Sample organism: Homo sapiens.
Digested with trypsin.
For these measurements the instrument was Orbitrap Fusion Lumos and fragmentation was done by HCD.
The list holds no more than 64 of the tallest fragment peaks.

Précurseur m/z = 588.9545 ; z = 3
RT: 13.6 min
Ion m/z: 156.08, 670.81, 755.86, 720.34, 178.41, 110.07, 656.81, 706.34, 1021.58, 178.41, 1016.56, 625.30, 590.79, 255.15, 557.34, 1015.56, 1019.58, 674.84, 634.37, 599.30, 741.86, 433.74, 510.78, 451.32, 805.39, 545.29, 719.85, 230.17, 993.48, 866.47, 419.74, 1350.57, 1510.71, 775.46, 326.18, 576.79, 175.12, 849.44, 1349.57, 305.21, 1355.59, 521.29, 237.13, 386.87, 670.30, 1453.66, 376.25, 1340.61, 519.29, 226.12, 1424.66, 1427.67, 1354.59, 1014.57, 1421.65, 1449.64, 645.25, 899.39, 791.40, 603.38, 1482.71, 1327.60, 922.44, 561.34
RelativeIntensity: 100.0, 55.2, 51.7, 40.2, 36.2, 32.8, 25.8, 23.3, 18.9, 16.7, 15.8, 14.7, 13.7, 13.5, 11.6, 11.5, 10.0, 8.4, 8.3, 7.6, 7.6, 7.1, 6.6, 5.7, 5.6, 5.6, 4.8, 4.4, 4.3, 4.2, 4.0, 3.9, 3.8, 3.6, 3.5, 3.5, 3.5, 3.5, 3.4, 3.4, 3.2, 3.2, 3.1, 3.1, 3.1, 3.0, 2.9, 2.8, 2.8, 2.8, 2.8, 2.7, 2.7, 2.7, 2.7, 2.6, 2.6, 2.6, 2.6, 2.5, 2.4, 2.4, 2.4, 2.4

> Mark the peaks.
y1: 156.08
y2: 255.15
y3: 326.18
y8: 899.39
b4: 866.47
b4^2+: 433.74
b6^2+: 510.78
b7^2+: 590.79
b8: 1340.61
b8^2+: 670.81
b9^2+: 720.34
b10: 1510.71
b10^2+: 755.86
b11^2+: 805.39
y2-H2O: 237.13
b4-NH3: 849.44
a10: 1482.71
int. PGC(cam)C(cam)VA: 645.25
Imm-H: 110.07
cleaved tag: 305.21

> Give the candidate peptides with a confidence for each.
1. (tmtpro)-FREEPGC(cam)C(cam)VAVH 99%

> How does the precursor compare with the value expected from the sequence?
Using the theoretical m/z of 588.9542, one obtains an error of +0.5 ppm.

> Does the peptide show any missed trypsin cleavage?
Cleavage did not occur after R2; the total is 1.

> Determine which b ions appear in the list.
b4, b6, b7, b8, b9, b10 and b11.